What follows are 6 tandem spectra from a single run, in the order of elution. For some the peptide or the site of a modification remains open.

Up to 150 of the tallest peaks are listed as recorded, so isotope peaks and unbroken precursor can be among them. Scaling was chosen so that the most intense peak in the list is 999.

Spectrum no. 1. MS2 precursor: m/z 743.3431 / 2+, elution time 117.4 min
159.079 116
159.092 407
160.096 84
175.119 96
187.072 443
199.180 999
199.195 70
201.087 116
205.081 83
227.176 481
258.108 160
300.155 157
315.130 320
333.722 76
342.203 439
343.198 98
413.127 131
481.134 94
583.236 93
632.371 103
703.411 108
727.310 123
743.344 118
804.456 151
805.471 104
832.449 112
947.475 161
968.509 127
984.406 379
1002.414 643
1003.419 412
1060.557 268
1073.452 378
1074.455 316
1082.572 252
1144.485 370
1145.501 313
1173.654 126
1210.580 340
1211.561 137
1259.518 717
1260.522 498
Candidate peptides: {"LLDAAGYQAAVDAEG plus a sodium ion in place of a proton (+21.982 Da), site not determined": "90%"}
Observed mass: 1484.672 Da
What each peak is: a2 at 199.18, y13 at 1259.52, y10 at 1002.41, y13 M+1 at 1260.52, b2 at 227.18, y2-H2O at 187.07, b3 at 342.20, y10 M+1 at 1003.42, y10-H2O at 984.41, y11 at 1073.45, y12 at 1144.49, b12 at 1210.58, int DAAG at 315.13, y11 M+1 at 1074.46, y3-H2O at 258.11, int LDA at 300.16, y4 at 413.13, parent²⁺ at 743.34, int AE at 201.09, y6 at 583.24, y2 at 205.08

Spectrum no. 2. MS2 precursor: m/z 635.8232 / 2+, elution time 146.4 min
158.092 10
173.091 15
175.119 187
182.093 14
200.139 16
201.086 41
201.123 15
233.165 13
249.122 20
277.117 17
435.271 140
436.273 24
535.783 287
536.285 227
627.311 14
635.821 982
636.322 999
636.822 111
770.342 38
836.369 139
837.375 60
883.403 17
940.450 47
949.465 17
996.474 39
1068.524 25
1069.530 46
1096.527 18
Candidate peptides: no peptide assigned
Observed mass: 1269.632 Da

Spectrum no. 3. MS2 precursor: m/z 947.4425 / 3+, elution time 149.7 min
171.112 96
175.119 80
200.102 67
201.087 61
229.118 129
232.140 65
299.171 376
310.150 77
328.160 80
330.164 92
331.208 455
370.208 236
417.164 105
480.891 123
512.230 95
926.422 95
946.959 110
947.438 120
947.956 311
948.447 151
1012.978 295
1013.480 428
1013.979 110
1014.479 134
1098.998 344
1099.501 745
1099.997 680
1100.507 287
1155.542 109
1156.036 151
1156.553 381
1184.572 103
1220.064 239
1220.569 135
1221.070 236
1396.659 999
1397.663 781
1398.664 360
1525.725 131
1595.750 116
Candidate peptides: {"IDTAELGDSWNYGESPERYPLDVGR as its M+1 isotope": "90%"}
PTMs: none | Calculated mass: 2838.3097 Da | Bond coverage: 9 of 24 | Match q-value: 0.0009 | Observed mass: 2839.306 Da (M+1 peak)
What each peak is: y19²⁺ M+1 at 1099.50, y19²⁺ M+2 at 1100.00, y3 at 331.21, y17²⁺ M+1 at 1013.48, y19²⁺ at 1099.00, y17²⁺ at 1012.98, y19²⁺ M+3 at 1100.51, y21²⁺ at 1220.06, y21²⁺ M+2 at 1221.07, y20²⁺ M+1 at 1156.04, y21²⁺ M+1 at 1220.57, y17²⁺ M+3 at 1014.48, b2 at 229.12, y17²⁺ M+2 at 1013.98, y20²⁺ at 1155.54, int DTAE at 417.16, b5-H2O at 512.23, b3 at 330.16, y1 at 175.12, y2 at 232.14

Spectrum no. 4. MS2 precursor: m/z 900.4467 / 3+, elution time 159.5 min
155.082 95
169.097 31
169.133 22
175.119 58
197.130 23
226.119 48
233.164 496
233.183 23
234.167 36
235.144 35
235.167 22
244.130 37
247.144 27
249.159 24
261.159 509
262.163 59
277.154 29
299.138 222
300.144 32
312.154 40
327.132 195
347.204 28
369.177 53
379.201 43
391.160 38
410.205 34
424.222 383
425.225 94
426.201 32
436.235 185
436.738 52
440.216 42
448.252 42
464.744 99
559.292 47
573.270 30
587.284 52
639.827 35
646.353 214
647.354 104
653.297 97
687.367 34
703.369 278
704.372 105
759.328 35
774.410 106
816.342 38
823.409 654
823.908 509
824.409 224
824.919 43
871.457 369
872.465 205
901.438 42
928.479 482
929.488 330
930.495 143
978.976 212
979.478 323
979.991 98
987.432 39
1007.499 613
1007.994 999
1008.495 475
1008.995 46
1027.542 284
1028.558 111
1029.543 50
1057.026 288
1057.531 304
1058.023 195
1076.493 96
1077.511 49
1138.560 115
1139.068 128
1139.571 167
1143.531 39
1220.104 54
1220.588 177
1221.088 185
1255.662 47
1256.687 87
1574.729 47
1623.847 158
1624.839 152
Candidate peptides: {"FIYYVGPVDPVGDEVVGPAGPTTATR plus a sodium ion in place of a proton (+21.982 Da), site not determined": "90%"}
Observed mass: 2698.318 Da
What each peak is: y21²⁺ M+1 at 1007.99, y21²⁺ at 1007.50, b2 at 261.16, a2 at 233.16, y10 at 928.48, y21²⁺ M+2 at 1008.50, b3 at 424.22, y9 at 871.46, y10 M+1 at 929.49, y20²⁺ M+1 at 979.48, y22²⁺ M+1 at 1057.53, y22²⁺ at 1057.03, y11 at 1027.54, y7 at 703.37, int YY-CO at 299.14, y6 at 646.35, y20²⁺ at 978.98, y9 M+1 at 872.47, int YY at 327.13, y9²⁺ at 436.24, y23²⁺ M+2 at 1139.57, y17 at 1623.85, y17 M+1 at 1624.84, y10 M+2 at 930.50, y23²⁺ M+1 at 1139.07, y23²⁺ at 1138.56, y8 at 774.41, y7 M+1 at 704.37, y6 M+1 at 647.35, y10²⁺ at 464.74, b9 at 1076.49, int GP at 155.08, b3 M+1 at 425.23, b2 M+1 at 262.16, y1 at 175.12, y24²⁺ at 1220.10, int PVGD at 369.18, b4 at 587.28, y9²⁺ M+1 at 436.74, int GPA at 226.12, a4 at 559.29, y13 at 1255.66, y21²⁺ M+3 at 1009.00, y8-NH3²⁺ at 379.20, int IYY at 440.22, y4 at 448.25, int GPVD[Cation:Na] at 391.16, a2 M+1 at 234.17, int YY-CO M+1 at 300.14, int YYV at 426.20, int PA at 169.10, int IY at 277.15, y3 at 347.20, int IY-CO at 249.16, int PV at 197.13, int PV-CO at 169.13

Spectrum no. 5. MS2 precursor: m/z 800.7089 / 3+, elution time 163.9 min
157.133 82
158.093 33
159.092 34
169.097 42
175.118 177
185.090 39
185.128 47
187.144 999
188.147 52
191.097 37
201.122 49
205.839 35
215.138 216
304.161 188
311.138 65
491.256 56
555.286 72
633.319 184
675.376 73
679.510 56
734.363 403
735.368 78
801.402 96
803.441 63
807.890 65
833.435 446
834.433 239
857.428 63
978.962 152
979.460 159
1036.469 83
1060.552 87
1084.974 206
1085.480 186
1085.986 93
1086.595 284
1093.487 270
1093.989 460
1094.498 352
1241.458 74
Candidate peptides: {"TLNDDEVNSTTQNIVTSLEER + a sodium ion in place of a proton (+21.982 Da) (site open)": "40%"}
Observed mass: 2399.105 Da
What each peak is: a2 at 187.14, y19²⁺ M+1 at 1093.99, y7 at 833.44, y6 at 734.36, y19²⁺ M+2 at 1094.50, y19²⁺ at 1093.49, y7 M+1 at 834.43, b2 at 215.14, y19-NH3²⁺ at 1084.97, y2 at 304.16, y19-NH3²⁺ M+1 at 1085.48, y5 at 633.32, y1 at 175.12, y17²⁺ M+1 at 979.46, y17²⁺ at 978.96, y19-NH3²⁺ M+2 at 1085.99, y9 at 1060.55, y18²⁺ at 1036.47, y6 M+1 at 735.37, a2 M+1 at 188.15, int VT at 201.12, y1-NH3 at 158.09

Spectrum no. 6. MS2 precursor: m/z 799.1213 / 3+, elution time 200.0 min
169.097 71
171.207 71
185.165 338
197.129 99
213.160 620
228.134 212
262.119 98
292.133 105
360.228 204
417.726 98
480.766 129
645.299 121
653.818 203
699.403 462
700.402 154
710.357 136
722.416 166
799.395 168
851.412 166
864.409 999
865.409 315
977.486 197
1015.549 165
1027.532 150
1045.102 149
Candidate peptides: {"VIFPPGPLIFNALNTTPLENVK as its M+1 isotope": "60%"}
Observed mass: 2394.342 Da (M+1 peak)
What each peak is: b2 at 213.16, y6 at 699.40, a2 at 185.17, b3 at 360.23, y9 at 1015.55, y6 M+1 at 700.40

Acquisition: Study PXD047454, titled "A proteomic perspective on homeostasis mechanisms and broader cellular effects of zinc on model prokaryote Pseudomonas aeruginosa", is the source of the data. The sample was taken from Pseudomonas aeruginosa PAO1. Sample conditions: material: cells; medium: M9 minimal medium; time: 16 h (mid-log phase). The digestion used trypsin. Acquired on Q Exactive.